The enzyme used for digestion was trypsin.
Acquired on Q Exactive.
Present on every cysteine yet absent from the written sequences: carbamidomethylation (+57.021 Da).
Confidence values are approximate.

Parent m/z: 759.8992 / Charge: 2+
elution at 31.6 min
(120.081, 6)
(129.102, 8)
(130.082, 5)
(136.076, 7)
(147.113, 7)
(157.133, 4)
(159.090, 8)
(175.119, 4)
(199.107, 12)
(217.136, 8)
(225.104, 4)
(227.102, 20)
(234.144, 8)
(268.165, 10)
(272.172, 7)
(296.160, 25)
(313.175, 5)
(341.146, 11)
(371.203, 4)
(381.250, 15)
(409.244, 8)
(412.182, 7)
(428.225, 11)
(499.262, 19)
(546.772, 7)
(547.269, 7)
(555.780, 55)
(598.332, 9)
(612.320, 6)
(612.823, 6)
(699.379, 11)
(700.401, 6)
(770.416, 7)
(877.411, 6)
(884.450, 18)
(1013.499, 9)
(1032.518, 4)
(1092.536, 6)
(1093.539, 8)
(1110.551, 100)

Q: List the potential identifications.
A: [Gln->pyro-Glu]-QLALPENATVAGHSK
Confidence in the match: 99%

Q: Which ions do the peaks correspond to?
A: 1110.551: y11+, 555.780: y11++, 296.160: b3+, 227.102: int PE, 499.262: y5+, 884.450: y9+, 381.250: a4+, 199.107: int PE-CO, 699.379: y7+, 341.146: int PEN, 428.225: y4+, 268.165: a3+, 1013.499: y10+, 598.332: y6+, 129.102: y1-H2O+, 234.144: y2+, 409.244: b4+, 547.269: y11-NH3++, 147.113: y1+, 770.416: y8+, 546.772: y11-H2O++, 412.182: int PENA, 612.823: y12++ isotope, 612.320: y12++, 1092.536: y11-H2O+, 371.203: y3+

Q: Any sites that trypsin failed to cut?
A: Missed sites: 0.

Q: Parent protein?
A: Acyl carrier protein (GSMUA_250110.1, A0A804KQU7, Musa acuminata), residues 74 to 88.

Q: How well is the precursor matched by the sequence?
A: The calculated m/z equals 759.8992; accordingly, the error equals 0.0 ppm.

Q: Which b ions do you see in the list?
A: b3 and b4.